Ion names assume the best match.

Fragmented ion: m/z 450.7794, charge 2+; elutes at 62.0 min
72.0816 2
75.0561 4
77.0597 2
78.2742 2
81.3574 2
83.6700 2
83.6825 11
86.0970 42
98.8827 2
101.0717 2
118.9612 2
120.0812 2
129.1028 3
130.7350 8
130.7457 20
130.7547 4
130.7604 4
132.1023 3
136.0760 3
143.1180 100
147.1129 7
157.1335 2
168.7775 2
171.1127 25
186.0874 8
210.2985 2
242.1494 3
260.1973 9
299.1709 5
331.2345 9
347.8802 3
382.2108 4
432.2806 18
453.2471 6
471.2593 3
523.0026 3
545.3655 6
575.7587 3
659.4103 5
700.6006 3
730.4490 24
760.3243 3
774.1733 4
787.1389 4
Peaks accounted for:
y1: 147.11
y2: 260.20
y3: 331.23
y4: 432.28
y5: 545.37
y6: 659.41
y7: 730.45
b2: 171.11
b3: 242.15
y1-H2O: 129.10
a2: 143.12
int AN: 186.09
int IAN: 299.17
imm L/I: 86.10
Peptide: GIANITALK
Match confidence: 0.99
Calculated mass: 899.5440 Da
Matched intensity: 70%
Bond coverage: 7 of 8
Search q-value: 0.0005
Organism: Homo sapiens

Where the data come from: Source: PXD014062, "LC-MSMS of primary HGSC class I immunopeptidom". The sample comes from Homo sapiens. Tumor homogenized in CHAPS lysis buffer; MHC class I peptides immunoprecipitated with W6/32 antibody beads, dried; nano-LC C18 56-min gradient on Q Exactive HF, data-dependent top-20 MS/MS. Sample conditions: material: ovarian tumor tissue; clinical group: high-grade serous ovarian carcinoma; extract: MHC class I immunoprecipitated peptides (W6/32). No protease digestion was performed before the peptides were measured. The mass spectrometer used for acquisition was Q Exactive HF.